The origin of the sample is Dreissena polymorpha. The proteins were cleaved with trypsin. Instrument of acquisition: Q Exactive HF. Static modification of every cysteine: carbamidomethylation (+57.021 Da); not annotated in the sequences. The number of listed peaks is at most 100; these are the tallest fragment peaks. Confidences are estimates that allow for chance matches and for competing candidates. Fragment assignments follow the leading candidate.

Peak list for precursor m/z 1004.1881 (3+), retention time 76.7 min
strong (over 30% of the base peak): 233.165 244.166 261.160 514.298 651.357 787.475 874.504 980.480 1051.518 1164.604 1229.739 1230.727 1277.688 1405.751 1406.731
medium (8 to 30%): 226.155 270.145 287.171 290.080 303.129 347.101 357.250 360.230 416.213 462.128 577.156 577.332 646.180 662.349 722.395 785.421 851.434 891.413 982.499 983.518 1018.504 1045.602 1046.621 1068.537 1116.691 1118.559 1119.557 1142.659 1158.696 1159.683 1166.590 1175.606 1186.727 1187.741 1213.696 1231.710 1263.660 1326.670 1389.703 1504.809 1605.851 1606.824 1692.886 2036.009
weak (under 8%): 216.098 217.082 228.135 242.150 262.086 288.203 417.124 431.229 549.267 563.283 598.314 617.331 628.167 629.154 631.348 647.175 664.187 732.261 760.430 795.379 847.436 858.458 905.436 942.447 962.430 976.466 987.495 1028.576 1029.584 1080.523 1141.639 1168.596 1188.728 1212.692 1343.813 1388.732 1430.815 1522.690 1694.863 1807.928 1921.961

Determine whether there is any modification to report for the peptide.
No, there is none to report.

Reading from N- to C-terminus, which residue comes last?
It is arginine (R).

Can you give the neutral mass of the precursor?
M = (m/z − 1.00728) × 3 = 3009.542 Da.

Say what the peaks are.
y4 at 514.298, y5 at 651.357, y6 at 722.395, y7 at 851.434, y8 at 980.480, y9 at 1051.518, y10 at 1164.604, y11 at 1277.688, y12 at 1405.751, y13 at 1504.809, y14 at 1605.851, y15 at 1692.886, y16 at 1807.928, y17 at 1921.961, y18 at 2036.009, y18++ at 1018.504, y20++ at 1118.559, b2 at 261.160, b3 at 360.230, b7 at 662.349, y12-NH3 at 1388.732, y21-NH3++ at 1166.590, b9-H2O at 858.458, a2 at 233.165, int SGA at 216.098, int VQ at 228.135, int QL at 242.150, int SSGA at 303.129, int STVQ at 416.213

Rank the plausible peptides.
  IFVSSGAITVNNDSTVQLLAEEAHPLER: 99%